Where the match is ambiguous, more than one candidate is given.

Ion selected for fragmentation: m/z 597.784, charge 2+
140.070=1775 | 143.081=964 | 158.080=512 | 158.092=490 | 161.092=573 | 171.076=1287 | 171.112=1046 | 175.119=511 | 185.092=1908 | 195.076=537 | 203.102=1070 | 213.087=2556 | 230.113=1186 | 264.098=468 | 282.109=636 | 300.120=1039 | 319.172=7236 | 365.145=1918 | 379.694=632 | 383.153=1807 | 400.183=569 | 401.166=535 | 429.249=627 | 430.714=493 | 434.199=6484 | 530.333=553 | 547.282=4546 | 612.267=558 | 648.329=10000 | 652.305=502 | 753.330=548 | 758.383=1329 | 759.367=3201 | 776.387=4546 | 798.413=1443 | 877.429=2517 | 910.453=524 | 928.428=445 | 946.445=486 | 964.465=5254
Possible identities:
1. ETSTQTIDSGR	secure, 99%
Formula: C46H79N15O22 | Theoretical neutral mass: 1193.5524 Da | Backbone bonds with an ion: 8 of 10 | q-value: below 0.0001 | Protein match: Outer membrane protein beta-barrel domain-containing protein (B9G79_06615, A0A1Z3N700) | Residues: 159-169 | Protein's organism: Bdellovibrio bacteriovorus | Measured neutral mass: 1193.553 Da
Assignments: y1-17 158.092 | y1 175.119 | a2 203.102 | b2-18 213.087 | int(TQ) 230.113 | b3-18 300.120 | y3 319.172 | y7-18^2 379.694 | b4-18 401.166 | y4 434.199 | y5 547.282 | y6 648.329 | y7-18 758.383 | y7-17 759.367 | y7 776.387 | y8 877.429 | y9 964.465

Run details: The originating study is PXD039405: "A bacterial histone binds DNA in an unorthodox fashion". Sample conditions: organism: Bdellovibrio bacteriovorus; material: cells; extract: whole cell extract; method: Q Exactive, HCD, 120 min gradient. Enzymatic digestion was performed using trypsin. Fragmentation: HCD.